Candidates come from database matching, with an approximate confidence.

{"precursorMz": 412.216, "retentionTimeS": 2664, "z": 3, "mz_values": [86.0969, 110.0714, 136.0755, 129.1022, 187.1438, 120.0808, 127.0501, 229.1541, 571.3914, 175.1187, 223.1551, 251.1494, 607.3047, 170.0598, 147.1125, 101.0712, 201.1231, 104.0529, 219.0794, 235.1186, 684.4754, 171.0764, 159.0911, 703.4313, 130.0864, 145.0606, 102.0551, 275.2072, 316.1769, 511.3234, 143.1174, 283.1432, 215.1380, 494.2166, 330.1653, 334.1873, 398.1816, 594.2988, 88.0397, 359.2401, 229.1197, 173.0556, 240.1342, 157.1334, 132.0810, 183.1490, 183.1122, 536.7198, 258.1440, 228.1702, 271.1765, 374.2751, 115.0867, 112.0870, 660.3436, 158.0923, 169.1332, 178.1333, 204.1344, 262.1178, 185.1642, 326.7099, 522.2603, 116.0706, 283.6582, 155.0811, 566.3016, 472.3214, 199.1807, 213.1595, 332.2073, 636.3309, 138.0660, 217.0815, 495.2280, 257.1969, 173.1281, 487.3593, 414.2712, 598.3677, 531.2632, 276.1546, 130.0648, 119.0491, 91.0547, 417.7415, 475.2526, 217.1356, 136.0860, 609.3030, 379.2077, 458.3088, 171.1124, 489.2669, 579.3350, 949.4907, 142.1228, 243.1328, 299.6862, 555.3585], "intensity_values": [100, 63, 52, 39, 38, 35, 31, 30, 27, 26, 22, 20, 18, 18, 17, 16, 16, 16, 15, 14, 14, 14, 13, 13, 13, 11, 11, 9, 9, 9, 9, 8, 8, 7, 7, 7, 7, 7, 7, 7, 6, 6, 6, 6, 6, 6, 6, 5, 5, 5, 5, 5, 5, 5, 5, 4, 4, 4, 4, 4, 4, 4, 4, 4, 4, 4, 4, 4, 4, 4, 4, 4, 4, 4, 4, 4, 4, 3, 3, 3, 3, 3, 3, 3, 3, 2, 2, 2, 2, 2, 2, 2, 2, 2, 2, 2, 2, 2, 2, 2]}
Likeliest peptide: GDLDMSEIVKK (99%)
PTMs: none | Formula: C52H91N13O19S | Theoretical neutral mass: 1233.6275 Da | Intensity explained: 26% | Bonds covered: 8 of 10 | Source protein: ADF-H domain-containing protein (PANT1444_LOCUS8594, A0A7S0HIW0) | Location: 124-134 | Species: Phaeocystis antarctica | Neutral mass: 1233.626 Da
Labelled peaks:
86.0969,L/I immonium
129.1022,y1-H2O
147.1125,y1
104.0529,M immonium
703.4313,y6
130.0864,y1-NH3
145.0606,a2
102.0551,E immonium
275.2072,y2
88.0397,D immonium
173.0556,b2
258.1440,a3
374.2751,y3
257.1969,y2-H2O
487.3593,y4
417.7415,y7++
475.2526,y8++
949.4907,y8

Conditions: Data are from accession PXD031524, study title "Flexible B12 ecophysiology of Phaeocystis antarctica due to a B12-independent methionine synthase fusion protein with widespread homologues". Derived from Phaeocystis antarctica. The protease here was trypsin. The mass spectrometer used for acquisition was Q Exactive.